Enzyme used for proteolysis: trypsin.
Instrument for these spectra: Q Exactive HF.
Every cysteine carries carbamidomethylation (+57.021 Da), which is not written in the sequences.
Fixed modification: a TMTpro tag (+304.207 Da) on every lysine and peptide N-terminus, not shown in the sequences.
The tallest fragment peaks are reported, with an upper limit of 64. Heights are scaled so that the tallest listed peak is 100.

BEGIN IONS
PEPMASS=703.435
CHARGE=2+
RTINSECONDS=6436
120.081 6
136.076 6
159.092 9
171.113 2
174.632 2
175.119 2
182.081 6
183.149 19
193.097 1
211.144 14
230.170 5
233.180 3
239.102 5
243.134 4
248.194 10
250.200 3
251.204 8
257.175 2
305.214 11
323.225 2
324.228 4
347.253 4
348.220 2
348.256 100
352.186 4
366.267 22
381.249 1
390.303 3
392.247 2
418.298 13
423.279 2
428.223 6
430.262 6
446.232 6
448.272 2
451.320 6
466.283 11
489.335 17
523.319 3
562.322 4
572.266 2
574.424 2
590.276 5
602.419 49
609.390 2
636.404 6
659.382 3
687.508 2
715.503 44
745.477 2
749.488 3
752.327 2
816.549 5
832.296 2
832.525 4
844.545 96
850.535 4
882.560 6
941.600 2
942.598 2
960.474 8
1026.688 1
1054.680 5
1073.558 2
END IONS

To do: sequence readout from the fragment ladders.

Neutral precursor mass: 1404.855 Da, from m/z 703.435 at charge 2+.

The y series is read from the C-terminus and starts from water plus a proton (19.018):
y1 182.081: +163.063 = Y
y2 239.102: +57.021 = G
y3 352.186: +113.084 = L/I
y5 562.322: +210.136 = a gap that could be L/I + P
From the last y ion to the whole peptide (MH+): 843.54 = an unassigned stretch

b series, N-terminal end first, starting from the mass of a proton (1.007):
b1 418.298: +417.291 = L/I with the terminal +304.21
b2 489.335: +71.037 = A
b3 602.419: +113.084 = L/I
b4 715.503: +113.084 = L/I
b5 844.545: +129.042 = E
b6 941.600: +97.055 = P
b7 1054.680: +113.080 = L/I
From the last b ion to the whole peptide (MH+ - H2O): 333.17 = an unassigned stretch

Matched peptide: IALLEPLLGY. Calculated mass: 1404.855 Da. The mass differences alone cannot distinguish L from I.

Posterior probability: 99%
Interpreted peaks: Y immonium = 136.076, internal-LG = 171.113, y1+ = 182.081, internal-PL-CO = 183.149, internal-PL = 211.144, y2+ = 239.102, internal-LE = 243.134, tag ion = 305.214, internal-PLL = 324.228, y3+ = 352.186, internal-PLLG = 381.249, a1+ = 390.303, b1+ = 418.298, b2+ = 489.335, y5+ = 562.322, a3+ = 574.424, b3+ = 602.419, a4+ = 687.508, b4+ = 715.503, a5+ = 816.549, b5+ = 844.545, b6+ = 941.600, b6+ 13C = 942.598, a7+ = 1026.688, b7+ = 1054.680